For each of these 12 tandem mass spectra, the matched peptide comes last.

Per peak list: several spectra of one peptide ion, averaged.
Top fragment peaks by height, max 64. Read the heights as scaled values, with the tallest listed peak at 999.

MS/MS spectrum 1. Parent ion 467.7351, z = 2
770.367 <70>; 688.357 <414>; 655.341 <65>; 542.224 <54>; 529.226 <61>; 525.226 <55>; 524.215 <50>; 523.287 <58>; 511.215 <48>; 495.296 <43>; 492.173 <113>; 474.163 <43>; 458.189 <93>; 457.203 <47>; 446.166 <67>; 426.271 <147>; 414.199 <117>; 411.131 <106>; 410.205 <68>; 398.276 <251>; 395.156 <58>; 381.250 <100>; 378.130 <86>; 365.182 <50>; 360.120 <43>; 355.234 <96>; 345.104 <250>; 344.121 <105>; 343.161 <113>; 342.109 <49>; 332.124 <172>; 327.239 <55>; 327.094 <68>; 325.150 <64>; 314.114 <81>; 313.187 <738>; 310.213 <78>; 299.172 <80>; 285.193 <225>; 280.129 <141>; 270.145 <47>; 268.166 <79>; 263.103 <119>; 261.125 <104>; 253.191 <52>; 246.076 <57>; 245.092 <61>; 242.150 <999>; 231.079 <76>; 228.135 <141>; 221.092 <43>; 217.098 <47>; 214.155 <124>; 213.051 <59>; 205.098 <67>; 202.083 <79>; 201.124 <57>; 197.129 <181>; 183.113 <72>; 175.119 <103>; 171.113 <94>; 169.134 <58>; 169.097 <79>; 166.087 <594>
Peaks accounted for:
166.087,y1+
171.113,int GI
214.155,a3+
228.135,int LN
242.150,b3+
263.103,y2-NH3+
280.129,y2+
285.193,a4+
299.172,int ALN
313.187,b4+
343.161,int LND
344.121,int NDN
355.234,int GIAL
378.130,y3-NH3+
395.156,y3+
398.276,a5+
414.199,int ALND
426.271,b5+
457.203,int LNDN
492.173,y4-NH3+
523.287,b6-NH3+
655.341,b7+
Proposed sequence: AGIALNDNF (99%)
Theoretical neutral mass: 933.4556 Da
From protein: Glyceraldehyde-3-phosphate dehydrogenase A (gapA, P0A9B2)
Organism: Escherichia coli
Order not fixed by the main ion series: A1-I3

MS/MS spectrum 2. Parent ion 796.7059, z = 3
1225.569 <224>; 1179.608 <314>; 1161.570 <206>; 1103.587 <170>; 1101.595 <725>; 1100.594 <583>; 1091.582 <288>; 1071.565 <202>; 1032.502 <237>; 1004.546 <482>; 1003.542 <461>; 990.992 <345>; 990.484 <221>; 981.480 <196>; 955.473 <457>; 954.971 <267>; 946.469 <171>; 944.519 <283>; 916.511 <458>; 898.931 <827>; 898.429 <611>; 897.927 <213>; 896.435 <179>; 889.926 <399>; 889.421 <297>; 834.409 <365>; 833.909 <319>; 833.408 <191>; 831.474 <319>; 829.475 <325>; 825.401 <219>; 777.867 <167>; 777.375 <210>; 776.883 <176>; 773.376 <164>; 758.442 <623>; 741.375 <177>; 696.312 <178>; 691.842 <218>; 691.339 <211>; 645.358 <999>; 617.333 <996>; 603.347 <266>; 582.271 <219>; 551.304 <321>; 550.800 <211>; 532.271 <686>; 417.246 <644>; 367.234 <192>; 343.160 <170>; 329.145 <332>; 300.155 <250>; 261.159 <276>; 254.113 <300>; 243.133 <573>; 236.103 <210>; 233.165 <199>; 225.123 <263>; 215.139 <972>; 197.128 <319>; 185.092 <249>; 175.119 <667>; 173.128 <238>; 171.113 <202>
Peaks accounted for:
175.119,y1+
329.145,b3+
582.271,y4+
696.312,y5+
896.435,y7+
1161.570,y10-CH4SO+
1225.569,y10+
Proposed sequence: AEQISMIFQDPMTSLNPYM(ox)R (90%)
Theoretical neutral mass: 2387.0960 Da
From protein: Oligopeptide transport ATP-binding protein OppD (oppD, P76027)
Organism: Escherichia coli
Order not fixed by the main ion series: A1-Q3, I4-D10, P11-T13, S14-L15, P17-M19

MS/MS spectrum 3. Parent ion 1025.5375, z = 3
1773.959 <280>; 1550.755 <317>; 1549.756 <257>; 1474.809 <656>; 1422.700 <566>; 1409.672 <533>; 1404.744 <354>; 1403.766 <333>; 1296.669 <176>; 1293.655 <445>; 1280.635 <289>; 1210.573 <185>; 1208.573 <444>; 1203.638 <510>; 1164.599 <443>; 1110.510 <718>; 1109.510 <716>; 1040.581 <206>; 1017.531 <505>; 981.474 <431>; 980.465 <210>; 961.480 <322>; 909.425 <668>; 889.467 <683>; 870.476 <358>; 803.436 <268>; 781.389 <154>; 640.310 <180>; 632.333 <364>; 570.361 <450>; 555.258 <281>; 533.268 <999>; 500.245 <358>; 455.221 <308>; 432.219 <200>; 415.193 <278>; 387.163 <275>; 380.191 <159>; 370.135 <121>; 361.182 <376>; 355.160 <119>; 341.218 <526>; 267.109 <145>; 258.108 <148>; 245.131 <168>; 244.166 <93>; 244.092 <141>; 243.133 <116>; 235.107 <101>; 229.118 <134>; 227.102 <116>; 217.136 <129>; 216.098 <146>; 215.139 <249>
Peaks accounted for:
245.131,a3+
341.218,int QVL
370.135,b4-NH3+
387.163,b4+
500.245,b5+
570.361,y6+
870.476,y8+
1040.581,y10+
1203.638,y11+
1403.766,y13+
1474.809,y14+
1773.959,y17+
Proposed sequence: ANSNIC(cam)TSQVLLAN(deam)IASLYAVYHGPVGLK (90%)
Theoretical neutral mass: 3073.5907 Da
From protein: Glycine dehydrogenase (decarboxylating) (gcvP, P33195)
Organism: Escherichia coli
Order not fixed by the main ion series: A1-N4, C6-L12, A13-I15, S17-L18, A20-V21, Y22-H23, G24-K29

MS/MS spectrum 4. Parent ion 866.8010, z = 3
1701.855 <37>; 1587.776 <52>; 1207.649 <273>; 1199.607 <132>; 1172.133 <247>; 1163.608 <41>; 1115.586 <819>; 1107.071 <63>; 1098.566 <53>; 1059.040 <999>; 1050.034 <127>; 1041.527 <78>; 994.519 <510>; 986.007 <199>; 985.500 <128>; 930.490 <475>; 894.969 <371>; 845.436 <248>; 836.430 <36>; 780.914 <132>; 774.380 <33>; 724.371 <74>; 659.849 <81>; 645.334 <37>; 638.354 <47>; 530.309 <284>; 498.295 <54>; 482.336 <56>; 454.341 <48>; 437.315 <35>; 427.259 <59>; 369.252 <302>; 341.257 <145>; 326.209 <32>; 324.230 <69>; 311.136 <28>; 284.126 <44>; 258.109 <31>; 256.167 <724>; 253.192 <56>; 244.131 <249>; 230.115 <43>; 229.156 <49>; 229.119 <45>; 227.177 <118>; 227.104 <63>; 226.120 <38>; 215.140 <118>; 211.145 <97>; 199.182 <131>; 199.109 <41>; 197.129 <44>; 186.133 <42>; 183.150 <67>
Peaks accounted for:
199.182,int LL-CO
227.177,int LL
229.119,int VE
230.115,int EQ-CO
256.167,b3+
258.109,int EQ
341.257,a4+
369.252,b4+
427.259,int ALLE
454.341,a5+
482.336,b5+
530.309,y5+
645.334,y6+
659.849,y11++
724.371,y12++
774.380,y7+
780.914,y13++
836.430,y14-H2O++
845.436,y14++
894.969,y15++
930.490,y8+
986.007,y17-NH3++
994.519,y17++
1050.034,y18-H2O++
1059.040,y18++
1107.071,y19-NH3++
1115.586,y19++
1163.608,y20-NH3++
1172.133,y20++
1207.649,y21++
Proposed sequence: ALALLEQAVEIEQLFREDNGAIR (99%)
Theoretical neutral mass: 2597.3813 Da
From protein: Uncharacterized HTH-type transcriptional regulator YeiE (yeiE, P0ACR4)
Organism: Escherichia coli
Order not fixed by the main ion series: A1-L2, Q7-A8, Q13-F15, N19-R23

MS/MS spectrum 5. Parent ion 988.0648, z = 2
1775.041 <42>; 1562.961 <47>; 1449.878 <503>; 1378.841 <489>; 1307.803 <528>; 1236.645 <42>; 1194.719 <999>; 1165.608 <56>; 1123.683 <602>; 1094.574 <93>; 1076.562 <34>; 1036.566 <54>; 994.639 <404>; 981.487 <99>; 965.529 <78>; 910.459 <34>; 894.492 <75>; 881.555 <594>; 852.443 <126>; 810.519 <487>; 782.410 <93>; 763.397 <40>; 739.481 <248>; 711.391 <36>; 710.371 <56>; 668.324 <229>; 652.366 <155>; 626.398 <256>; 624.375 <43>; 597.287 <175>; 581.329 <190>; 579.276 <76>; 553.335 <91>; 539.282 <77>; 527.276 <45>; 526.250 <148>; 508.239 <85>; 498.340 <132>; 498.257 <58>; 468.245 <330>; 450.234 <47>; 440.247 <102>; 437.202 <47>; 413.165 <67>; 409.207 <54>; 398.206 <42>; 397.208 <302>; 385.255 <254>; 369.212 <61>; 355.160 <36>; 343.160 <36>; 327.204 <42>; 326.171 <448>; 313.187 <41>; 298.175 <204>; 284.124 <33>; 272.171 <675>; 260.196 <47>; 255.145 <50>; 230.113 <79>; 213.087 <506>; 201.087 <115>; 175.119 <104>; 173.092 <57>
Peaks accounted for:
173.092,a2+
175.119,y1+
201.087,b2+
213.087,int PD
255.145,y2-NH3+
272.171,y2+
313.187,int ALQ
326.171,int PDI
327.204,int AALA
385.255,y3+
397.208,int PDIA
398.206,int PDIA isotope
413.165,b4+
468.245,int PDIAA
498.257,a5+
498.340,y4+
508.239,b5-H2O+
526.250,b5+
553.335,y10-H2O++
579.276,b6-H2O+
581.329,int PDIAAL
597.287,b6+
626.398,y5+
668.324,b7+
739.481,y6+
763.397,b8-H2O+
810.519,y7+
852.443,b9+
881.555,y8+
981.487,b10+
994.639,y9+
1076.562,b11-H2O+
1094.574,b11+
1123.683,y10+
1165.608,b12+
1194.719,y11+
1236.645,b13+
1307.803,y12+
1378.841,y13+
1449.878,y14+
1562.961,y15+
1775.041,y17+
Proposed sequence: AEPDIAALAELAALQLLPR (99%)
Theoretical neutral mass: 1974.1150 Da
From protein: Lysine-sensitive aspartokinase 3 (lysC, P08660)
Organism: Escherichia coli
Order not fixed by the main ion series: A1-E2, P3-D4

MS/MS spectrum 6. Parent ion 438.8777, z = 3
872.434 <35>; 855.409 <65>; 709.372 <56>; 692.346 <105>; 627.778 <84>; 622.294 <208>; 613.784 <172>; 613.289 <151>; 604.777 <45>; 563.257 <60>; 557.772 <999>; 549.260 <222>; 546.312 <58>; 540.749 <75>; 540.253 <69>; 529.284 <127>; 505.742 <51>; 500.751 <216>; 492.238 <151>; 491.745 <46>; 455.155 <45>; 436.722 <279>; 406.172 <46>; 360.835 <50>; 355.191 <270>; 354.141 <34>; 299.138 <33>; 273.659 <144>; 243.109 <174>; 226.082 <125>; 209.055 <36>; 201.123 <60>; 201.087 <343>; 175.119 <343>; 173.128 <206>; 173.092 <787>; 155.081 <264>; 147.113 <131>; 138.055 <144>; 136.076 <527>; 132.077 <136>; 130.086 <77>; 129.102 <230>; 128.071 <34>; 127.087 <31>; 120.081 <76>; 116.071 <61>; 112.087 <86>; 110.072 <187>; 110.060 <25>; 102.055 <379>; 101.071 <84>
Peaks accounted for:
101.071,imm Q
102.055,imm E
112.087,imm R-NH3
136.076,imm Y
173.092,a2+
175.119,y1+
201.087,b2+
243.109,int NQ
273.659,y5++
355.191,y6++
406.172,int NQY
436.722,y7++
491.745,y8-H2O++
492.238,y8-NH3++
500.751,y8++
529.284,y5-NH3+
546.312,y5+
549.260,y9-NH3++
557.772,y9++
613.289,y10-H2O++
613.784,y10-NH3++
622.294,y10++
692.346,y6-NH3+
709.372,y6+
855.409,y7-NH3+
872.434,y7+
Proposed sequence: AENQYYGTGRR (99%)
Theoretical neutral mass: 1313.6113 Da
From protein: Small ribosomal subunit protein uS9 (rpsI, P0A7X3)
Organism: Escherichia coli
Order not fixed by the main ion series: G7-R10

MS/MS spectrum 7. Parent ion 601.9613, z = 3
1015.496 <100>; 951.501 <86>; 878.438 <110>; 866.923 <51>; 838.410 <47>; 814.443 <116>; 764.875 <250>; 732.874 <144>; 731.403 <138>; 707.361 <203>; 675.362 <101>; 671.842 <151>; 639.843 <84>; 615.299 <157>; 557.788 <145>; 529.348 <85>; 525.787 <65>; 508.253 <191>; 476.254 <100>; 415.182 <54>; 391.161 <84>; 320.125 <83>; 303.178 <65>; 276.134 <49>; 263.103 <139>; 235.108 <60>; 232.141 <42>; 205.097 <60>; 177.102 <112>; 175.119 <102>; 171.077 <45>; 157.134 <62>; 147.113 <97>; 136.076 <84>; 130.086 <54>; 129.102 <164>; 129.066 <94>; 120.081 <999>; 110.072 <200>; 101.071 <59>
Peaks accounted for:
101.071,a2+
110.072,imm H
120.081,imm F
129.066,b2+
175.119,y1+
177.102,int GF-CO
205.097,int GF
232.141,y2+
235.108,int FD-CO
263.103,int FD
276.134,b3+
303.178,y3+
320.125,int GFD
391.161,b4+
415.182,int DAID
476.254,y9-CH4SO++
508.253,y9++
525.787,y10-CH4SO++
529.348,y5+
557.788,y10++
615.299,y11++
639.843,y12-CH4SO++
671.842,y12++
675.362,y13-CH4SO++
707.361,y13++
731.403,y7+
732.874,y14-CH4SO++
764.875,y14++
814.443,y8-CH4SO+
838.410,y15++
866.923,y16++
878.438,y8+
951.501,y9-CH4SO+
1015.496,y9+
Proposed sequence: AGFDAIDVHM(ox)SDLLAGR (99%)
Theoretical neutral mass: 1802.8621 Da
Order not fixed by the main ion series: S11-D12

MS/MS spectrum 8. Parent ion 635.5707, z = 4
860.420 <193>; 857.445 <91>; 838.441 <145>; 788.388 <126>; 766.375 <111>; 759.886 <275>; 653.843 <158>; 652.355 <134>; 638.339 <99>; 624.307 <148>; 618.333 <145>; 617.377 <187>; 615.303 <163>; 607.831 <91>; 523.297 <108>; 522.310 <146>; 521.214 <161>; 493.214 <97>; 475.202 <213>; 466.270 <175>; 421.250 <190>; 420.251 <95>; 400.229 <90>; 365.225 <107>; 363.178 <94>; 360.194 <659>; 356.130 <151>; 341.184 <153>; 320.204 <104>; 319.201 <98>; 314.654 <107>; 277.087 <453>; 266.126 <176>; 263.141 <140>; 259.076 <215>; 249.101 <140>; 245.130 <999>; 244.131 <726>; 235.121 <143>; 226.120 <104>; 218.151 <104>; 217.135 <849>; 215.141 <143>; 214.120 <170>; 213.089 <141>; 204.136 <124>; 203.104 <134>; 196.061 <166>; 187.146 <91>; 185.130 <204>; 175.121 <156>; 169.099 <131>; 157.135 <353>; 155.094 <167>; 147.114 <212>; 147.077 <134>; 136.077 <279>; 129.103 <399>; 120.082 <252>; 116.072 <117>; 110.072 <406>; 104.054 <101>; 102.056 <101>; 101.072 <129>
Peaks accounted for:
101.072,imm Q
102.056,imm E
104.054,imm M
110.072,imm H
120.082,imm F
129.103,y1-H2O+
147.114,y1+
157.135,a2+
185.130,b2+
204.136,y2+
615.303,b12-H2O++
624.307,b12++
638.339,y6+
Proposed sequence: ALAHTHSIDAETPAVTASQFGMVGK (90%)
Theoretical neutral mass: 2538.2537 Da
From protein: Transcriptional regulatory protein ZraR (zraR, P14375)
Organism: Escherichia coli
Order not fixed by the main ion series: A1-L2, A3-T12, P13-Q19, F20-V23

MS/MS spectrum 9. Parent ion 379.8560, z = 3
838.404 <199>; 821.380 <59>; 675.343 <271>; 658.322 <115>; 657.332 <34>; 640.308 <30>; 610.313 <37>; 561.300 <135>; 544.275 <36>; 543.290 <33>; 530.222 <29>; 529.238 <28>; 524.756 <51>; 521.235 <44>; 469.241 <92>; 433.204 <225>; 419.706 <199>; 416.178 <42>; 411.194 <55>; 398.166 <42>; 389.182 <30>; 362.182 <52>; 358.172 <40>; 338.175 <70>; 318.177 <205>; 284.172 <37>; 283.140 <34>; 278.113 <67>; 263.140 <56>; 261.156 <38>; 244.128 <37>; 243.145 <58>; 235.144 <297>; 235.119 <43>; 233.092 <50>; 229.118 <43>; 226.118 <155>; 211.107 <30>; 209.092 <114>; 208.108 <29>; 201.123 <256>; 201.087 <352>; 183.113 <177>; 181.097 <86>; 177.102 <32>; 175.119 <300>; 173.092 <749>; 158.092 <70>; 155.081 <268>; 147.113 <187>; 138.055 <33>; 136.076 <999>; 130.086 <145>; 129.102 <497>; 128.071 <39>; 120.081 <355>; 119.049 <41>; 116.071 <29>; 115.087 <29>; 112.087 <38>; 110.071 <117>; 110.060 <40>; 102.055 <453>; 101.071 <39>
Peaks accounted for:
102.055,imm E
129.102,y1-H2O+
130.086,y1-NH3+
136.076,imm Y
147.113,y1+
173.092,a2+
201.087,b2+
201.123,int EV-CO
211.107,int EV-H2O
229.118,int EV
235.144,int VY-CO
243.145,y2-H2O+
244.128,y2-NH3+
261.156,y2+
263.140,int VY
278.113,int YN
318.177,y3+
338.175,y6++
358.172,int NKD
411.194,y7-NH3++
416.178,y4-NH3+
419.706,y7++
433.204,y4+
469.241,y8++
521.235,int YNKD
524.756,y9-H2O++
543.290,y5-H2O+
544.275,y5-NH3+
561.300,y5+
657.332,y6-H2O+
658.322,y6-NH3+
675.343,y6+
821.380,y7-NH3+
838.404,y7+
Proposed sequence: AEVYNKDGNK (99%)
Theoretical neutral mass: 1136.5462 Da
Order not fixed by the main ion series: A1-E2

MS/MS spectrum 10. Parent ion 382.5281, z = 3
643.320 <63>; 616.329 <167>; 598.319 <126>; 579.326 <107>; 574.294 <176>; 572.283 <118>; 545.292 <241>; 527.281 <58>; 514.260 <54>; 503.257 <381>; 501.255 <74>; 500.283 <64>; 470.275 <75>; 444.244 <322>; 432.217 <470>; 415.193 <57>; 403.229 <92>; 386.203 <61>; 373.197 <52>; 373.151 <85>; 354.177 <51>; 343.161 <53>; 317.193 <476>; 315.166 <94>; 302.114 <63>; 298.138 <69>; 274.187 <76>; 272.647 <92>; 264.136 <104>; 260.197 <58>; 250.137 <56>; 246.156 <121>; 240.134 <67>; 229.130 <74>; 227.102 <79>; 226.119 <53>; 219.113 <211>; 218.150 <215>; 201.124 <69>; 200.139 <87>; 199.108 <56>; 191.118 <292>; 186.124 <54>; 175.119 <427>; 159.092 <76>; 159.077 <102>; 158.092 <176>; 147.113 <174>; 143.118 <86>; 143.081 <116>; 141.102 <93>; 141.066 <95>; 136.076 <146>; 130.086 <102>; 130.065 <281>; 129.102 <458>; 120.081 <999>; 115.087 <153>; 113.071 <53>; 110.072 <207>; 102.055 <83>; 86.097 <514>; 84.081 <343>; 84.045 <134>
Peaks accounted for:
84.081,imm K-NH3
159.092,imm W
175.119,y1+
200.139,b2+
229.130,y2-NH3+
246.156,y2+
298.138,b3-NH3+
315.166,b3+
317.193,y3+
373.151,int DWA
415.193,b8++
432.217,y4+
503.257,y5+
572.283,b5+
574.294,y6+
643.320,b6+
Proposed sequence: AKDWAAADAAR (99%)
Theoretical neutral mass: 1144.5625 Da
From protein: Cysteine--tRNA ligase (cysS, P21888)
Organism: Escherichia coli
Order not fixed by the main ion series: A1-K2, W4-A5

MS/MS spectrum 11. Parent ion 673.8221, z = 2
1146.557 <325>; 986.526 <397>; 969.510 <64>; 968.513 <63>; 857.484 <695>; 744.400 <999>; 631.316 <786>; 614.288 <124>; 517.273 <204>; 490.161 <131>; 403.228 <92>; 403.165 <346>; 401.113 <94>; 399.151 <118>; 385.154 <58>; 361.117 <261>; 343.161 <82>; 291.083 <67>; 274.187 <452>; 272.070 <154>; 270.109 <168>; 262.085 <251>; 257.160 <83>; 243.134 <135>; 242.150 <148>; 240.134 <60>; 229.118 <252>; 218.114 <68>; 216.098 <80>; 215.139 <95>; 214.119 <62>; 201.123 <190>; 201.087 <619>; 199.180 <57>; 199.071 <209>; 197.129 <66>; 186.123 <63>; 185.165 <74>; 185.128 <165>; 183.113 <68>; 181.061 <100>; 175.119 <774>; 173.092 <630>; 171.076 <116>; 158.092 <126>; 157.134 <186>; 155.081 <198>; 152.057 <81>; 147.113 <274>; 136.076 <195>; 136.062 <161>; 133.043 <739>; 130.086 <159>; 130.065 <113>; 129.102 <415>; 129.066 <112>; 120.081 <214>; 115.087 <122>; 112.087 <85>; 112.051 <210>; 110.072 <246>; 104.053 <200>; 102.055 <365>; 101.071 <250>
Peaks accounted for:
102.055,imm E
112.087,imm R-NH3
133.043,imm C(cam)
158.092,y1-NH3+
173.092,a2+
175.119,y1+
201.087,b2+
201.123,int EV-CO
215.139,int EL-CO
229.118,int EV
243.134,int EL
257.160,y2-NH3+
274.187,y2+
343.161,int NEV
361.117,b3+
385.154,int C(cam)EL-H2O
403.165,int C(cam)EL
403.228,y3+
490.161,b4+
517.273,y4+
614.288,y5-NH3+
631.316,y5+
744.400,y6+
857.484,y7+
968.513,y8-H2O+
969.510,y8-H2O+ isotope
986.526,y8+
1146.557,y9+
Proposed sequence: AEC(cam)ELLNNEVR (99%)
Theoretical neutral mass: 1345.6296 Da
From protein: DNA recombination protein RmuC (rmuC, P0AG71)
Organism: Escherichia coli
Order not fixed by the main ion series: A1-E2

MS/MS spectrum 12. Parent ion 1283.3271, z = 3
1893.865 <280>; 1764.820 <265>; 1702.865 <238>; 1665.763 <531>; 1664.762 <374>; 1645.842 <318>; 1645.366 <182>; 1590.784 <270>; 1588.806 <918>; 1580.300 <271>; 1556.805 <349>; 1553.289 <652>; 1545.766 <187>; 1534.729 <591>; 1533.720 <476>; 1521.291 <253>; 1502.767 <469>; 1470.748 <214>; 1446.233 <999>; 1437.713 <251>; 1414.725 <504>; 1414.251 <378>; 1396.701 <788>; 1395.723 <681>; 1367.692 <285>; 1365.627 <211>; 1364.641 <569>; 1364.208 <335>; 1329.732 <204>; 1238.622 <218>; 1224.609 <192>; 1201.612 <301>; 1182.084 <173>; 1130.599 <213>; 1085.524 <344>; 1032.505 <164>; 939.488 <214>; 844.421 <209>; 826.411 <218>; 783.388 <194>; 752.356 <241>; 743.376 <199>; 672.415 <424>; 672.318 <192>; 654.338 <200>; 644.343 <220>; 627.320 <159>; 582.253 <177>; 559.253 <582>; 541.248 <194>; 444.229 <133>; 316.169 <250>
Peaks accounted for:
316.169,b3+
444.229,b4+
541.248,b5-H2O+
559.253,b5+
644.343,a6+
654.338,b6-H2O+
672.318,b6+
672.415,y6+
743.376,b7+
826.411,b8-H2O+
844.421,b8+
939.488,b9-H2O+
1130.599,y10+
1182.084,y21++
1201.612,y11+
1238.622,y22++
1329.732,y12+
1395.723,y26++
1414.251,y27-CH4SO++
1437.713,y27-NH3++
1446.233,y27++
1502.767,y28++
1521.291,y29-CH4SO++
1553.289,y29++
1580.300,b30-NH3++
1588.806,b30++
1645.366,b31++
1645.842,b31++ isotope
1702.865,y32++
1764.820,b34-NH3++
Proposed sequence: AMLQDIATLTGGTVISEEIGM(ox)ELEKATLEDLGQAKR (90%)
Theoretical neutral mass: 3846.9595 Da
From protein: Chaperonin GroEL (groEL, P0A6F5)
Organism: Escherichia coli
Order not fixed by the main ion series: A1-L3, G11-V14, S16-E24, T27-D30, G32-R36

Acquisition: Origin (species): Escherichia coli. Fragmentation used: HCD.